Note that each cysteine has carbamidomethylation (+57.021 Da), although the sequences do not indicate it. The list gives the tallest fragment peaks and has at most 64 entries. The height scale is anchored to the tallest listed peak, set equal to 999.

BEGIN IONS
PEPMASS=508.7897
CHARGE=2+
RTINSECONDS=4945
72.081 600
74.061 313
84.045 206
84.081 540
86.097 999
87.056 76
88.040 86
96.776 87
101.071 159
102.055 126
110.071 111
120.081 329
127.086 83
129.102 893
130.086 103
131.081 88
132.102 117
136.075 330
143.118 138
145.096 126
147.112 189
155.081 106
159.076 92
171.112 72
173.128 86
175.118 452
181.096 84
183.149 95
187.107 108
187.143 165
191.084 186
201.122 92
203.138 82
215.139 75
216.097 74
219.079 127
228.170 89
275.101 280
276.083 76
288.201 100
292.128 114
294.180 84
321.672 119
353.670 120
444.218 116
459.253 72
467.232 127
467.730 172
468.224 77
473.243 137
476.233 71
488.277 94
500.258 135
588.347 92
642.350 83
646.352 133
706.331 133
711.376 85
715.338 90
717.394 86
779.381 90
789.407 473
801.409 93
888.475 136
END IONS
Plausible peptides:
#1 VSLEN[Deamidated]GLRK, moderate
Annotation: 72.08 immonium V; 84.05 immonium E-H2O; 84.08 immonium K-NH3; 86.10 immonium L/I; 102.06 immonium E; 129.10 y1-H2O; 130.09 y1-NH3; 147.11 y1; 187.11 b2; 459.25 y8^2+; 588.35 y5; 717.39 y6

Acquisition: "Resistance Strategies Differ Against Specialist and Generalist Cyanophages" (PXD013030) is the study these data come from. Sample conditions: organism: Synechococcus; treatment: cyanophage infection. The peptides come from proteins digested with trypsin. Acquisition details: instrument Q Exactive, fragmentation HCD.